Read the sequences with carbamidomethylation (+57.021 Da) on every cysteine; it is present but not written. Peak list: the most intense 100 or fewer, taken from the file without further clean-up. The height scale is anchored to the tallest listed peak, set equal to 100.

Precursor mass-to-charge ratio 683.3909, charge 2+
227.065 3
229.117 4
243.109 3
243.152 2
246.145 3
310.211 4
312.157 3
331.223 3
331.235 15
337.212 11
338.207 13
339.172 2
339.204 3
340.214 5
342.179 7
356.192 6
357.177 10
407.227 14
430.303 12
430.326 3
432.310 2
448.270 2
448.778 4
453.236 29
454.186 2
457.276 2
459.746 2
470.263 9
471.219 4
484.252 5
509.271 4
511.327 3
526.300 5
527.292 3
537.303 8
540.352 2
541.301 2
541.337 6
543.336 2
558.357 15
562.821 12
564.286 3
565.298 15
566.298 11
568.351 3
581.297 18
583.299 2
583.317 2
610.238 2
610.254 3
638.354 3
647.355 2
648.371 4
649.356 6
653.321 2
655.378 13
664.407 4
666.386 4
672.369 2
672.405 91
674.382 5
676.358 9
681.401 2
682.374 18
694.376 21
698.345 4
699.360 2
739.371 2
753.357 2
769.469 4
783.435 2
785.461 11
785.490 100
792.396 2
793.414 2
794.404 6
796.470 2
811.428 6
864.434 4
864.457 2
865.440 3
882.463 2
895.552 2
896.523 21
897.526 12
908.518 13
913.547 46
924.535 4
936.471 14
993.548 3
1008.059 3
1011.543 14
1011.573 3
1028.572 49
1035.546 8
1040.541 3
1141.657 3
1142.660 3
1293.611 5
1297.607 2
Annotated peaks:
mz,ion
229.117,LD internal
243.109,NQ internal
310.211,a3
331.235,y3
338.207,b3
342.179,NQV internal
356.192,QIN internal
357.177,LDQ internal
430.303,y4
453.236,b4
457.276,y8++
470.263,ILDQ internal
471.219,DQIN internal
484.252,QINQ internal
541.337,y5-NH3
558.357,y5
562.821,y10-NH3++
581.297,b5
655.378,y6-NH3
666.386,a6
672.405,y6
674.382,prec-H2O++
694.376,b6
785.490,y7
896.523,y8-NH3
897.526,y8-NH3 isotope
913.547,y8
936.471,b8
1011.543,y9-NH3
1028.572,y9
1035.546,b9
1141.657,y10
1142.660,y10 isotope
Peptide: [Gln->pyro-Glu]-QILDQINQVLAK (prob. 99%)
PTMs: cyclisation to pyroglutamate on the N-terminus
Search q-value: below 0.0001
Precursor neutral mass: 1364.767 Da

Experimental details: Taxonomy: Adineta vaga. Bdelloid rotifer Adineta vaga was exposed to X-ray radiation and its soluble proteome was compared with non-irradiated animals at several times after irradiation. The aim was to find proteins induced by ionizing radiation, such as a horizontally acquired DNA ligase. The proteins were cleaved with trypsin. Instrument = timsTOF Pro.